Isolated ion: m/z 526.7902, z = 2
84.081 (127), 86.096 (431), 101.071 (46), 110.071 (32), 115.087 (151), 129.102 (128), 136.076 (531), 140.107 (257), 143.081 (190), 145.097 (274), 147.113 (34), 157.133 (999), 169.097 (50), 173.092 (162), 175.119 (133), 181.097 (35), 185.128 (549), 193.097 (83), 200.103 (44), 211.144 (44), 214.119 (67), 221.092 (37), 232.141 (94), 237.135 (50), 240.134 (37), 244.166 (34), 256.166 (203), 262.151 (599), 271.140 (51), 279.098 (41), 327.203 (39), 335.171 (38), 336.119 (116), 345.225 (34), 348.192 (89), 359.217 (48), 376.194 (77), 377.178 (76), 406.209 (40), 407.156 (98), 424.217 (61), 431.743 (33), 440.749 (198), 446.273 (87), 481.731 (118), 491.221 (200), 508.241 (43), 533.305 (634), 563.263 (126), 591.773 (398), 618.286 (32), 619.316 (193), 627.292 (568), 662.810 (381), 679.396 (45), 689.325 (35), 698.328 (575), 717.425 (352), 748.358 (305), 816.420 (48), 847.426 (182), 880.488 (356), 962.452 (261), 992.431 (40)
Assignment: TAYK(+56.03)STIGR - 90%
Error: -0.3 ppm
Explained intensity: 29%
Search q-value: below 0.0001
Source protein: Annexin A4 (ANXA4, P09525)
Observed mass: 1051.566 Da
Residues whose order the peaks leave open: T1-A2
Assignments:
84.081 127 unassigned
86.096 431 immonium L/I
101.071 46 unassigned
110.071 32 unassigned
115.087 151 unassigned
129.102 128 unassigned
136.076 531 immonium Y
140.107 257 unassigned
143.081 190 unassigned
145.097 274 a2+
147.113 34 unassigned
157.133 999 unassigned
169.097 50 unassigned
173.092 162 b2+
175.119 133 y1+
181.097 35 unassigned
185.128 549 unassigned
193.097 83 unassigned
200.103 44 unassigned
211.144 44 unassigned
214.119 67 unassigned
221.092 37 unassigned
232.141 94 y2+
237.135 50 unassigned
240.134 37 unassigned
244.166 34 unassigned
256.166 203 unassigned
262.151 599 unassigned
271.140 51 unassigned
279.098 41 unassigned
327.203 39 unassigned
335.171 38 unassigned
336.119 116 unassigned
345.225 34 y3+
348.192 89 unassigned
359.217 48 y6++
376.194 77 unassigned
377.178 76 unassigned
406.209 40 unassigned
407.156 98 unassigned
424.217 61 unassigned
431.743 33 y7-H2O++
440.749 198 y7++
446.273 87 y4+
481.731 118 unassigned
491.221 200 unassigned
508.241 43 unassigned
533.305 634 y5+
563.263 126 unassigned
591.773 398 unassigned
618.286 32 unassigned
619.316 193 unassigned
627.292 568 unassigned
662.810 381 unassigned
679.396 45 unassigned
689.325 35 unassigned
698.328 575 unassigned
717.425 352 y6+
748.358 305 unassigned
816.420 48 unassigned
847.426 182 unassigned
880.488 356 y7+
962.452 261 unassigned
992.431 40 unassigned

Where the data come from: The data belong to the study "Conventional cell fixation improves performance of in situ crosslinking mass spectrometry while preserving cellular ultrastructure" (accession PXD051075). Species in the dataset: Escherichia coli and Homo sapiens. Conditions of this sample: strain: A549; material: cells; treatment: no fixation; dose: 1 mM labeling reagent; time: 30 min labeling; medium: Ham's F-12K with 10% FBS. Cleaved with trypsin. The measurements used Orbitrap Eclipse as the mass spectrometer and HCD for fragmentation.